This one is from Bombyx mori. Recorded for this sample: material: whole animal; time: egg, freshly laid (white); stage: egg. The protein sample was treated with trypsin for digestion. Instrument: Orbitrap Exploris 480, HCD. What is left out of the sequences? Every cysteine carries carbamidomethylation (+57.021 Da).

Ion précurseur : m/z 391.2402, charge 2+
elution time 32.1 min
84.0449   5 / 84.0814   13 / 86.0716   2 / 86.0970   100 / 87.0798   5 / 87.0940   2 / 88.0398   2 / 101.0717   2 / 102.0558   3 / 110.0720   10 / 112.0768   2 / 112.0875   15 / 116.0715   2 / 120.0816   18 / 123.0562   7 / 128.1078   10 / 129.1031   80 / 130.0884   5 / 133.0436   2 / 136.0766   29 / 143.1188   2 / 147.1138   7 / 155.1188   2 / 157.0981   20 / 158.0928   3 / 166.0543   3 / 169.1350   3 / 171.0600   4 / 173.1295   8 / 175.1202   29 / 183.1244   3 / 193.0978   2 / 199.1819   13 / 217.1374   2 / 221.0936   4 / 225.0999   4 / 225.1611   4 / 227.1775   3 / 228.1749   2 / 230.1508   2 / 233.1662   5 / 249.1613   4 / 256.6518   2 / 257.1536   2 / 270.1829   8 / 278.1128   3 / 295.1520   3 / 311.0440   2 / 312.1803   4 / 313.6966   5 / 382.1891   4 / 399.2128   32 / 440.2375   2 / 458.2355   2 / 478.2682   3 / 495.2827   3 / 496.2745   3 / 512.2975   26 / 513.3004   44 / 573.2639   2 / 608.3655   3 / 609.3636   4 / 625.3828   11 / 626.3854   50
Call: GVLLSHR
Probability: 95%
Other contenders: none in contention
Calculated monoisotopic mass: 780.4606 Da
Backbone bonds with an ion: 5 of 6
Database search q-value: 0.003
Observed mass: 780.466 Da
Residues whose order the peaks leave open: G1-V2
Interpreted peaks:
86.10,imm L/I
110.07,imm H
112.09,imm R-NH3
129.10,a2
157.10,b2
158.09,y1-NH3
175.12,y1
199.18,internal-LL-CO
225.10,internal-SH
227.18,internal-LL
256.65,y4++
270.18,b3
295.15,y2-NH3
312.18,y2
382.19,y3-NH3
399.21,y3
512.30,y4
625.38,y5